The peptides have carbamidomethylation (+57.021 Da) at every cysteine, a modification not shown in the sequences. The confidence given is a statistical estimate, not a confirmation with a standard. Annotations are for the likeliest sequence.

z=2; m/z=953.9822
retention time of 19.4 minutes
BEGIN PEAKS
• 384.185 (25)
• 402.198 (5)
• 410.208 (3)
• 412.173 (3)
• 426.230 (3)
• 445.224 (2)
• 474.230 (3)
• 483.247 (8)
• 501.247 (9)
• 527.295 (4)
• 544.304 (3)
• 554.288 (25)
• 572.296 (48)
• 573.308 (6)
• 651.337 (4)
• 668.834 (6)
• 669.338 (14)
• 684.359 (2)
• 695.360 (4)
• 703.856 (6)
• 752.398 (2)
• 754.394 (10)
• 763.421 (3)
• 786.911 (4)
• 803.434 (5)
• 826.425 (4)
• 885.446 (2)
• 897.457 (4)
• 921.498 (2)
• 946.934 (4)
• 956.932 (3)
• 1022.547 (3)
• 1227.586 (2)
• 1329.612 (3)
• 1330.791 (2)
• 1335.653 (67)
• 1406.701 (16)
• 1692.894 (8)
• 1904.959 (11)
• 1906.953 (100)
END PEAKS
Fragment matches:
| m/z | ion |
|---|---|
| 1906.953 | precursor |
| 1335.653 | y13 |
| 572.296 | b6 |
| 554.288 | b6-H2O |
| 384.185 | b4-H2O |
| 1406.701 | y14 |
| 483.247 | b5-H2O |
| 703.856 | y14^2+ |
| 402.198 | b4 |
| 651.337 | b7-H2O |
| 695.360 | y14-NH3^2+ |
| 544.304 | y5-NH3 |
| 1022.547 | y10 |
| 1329.612 | b14-NH3 |
| 763.421 | y7 |
| 1227.586 | b13-H2O |
| 885.446 | b9 |
| 921.498 | y9 |
Peptide matches:
* SQSVVAPSETASTTTTIAR - 90%
Modifications: none
Matched intensity: 75%
Cleavages seen: 6 of 18
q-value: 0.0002

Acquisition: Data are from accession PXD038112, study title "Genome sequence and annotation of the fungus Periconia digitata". This one is from Periconia digitata. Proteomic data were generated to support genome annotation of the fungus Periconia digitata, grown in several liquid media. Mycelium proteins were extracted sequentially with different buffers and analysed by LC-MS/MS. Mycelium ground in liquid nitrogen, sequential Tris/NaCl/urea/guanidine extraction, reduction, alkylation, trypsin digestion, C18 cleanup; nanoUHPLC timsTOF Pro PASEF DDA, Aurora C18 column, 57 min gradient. Sample details: strain: Y3 (CNCM I-4278); material: mycelium. Digestion protease: trypsin. Spectra from timsTOF Pro.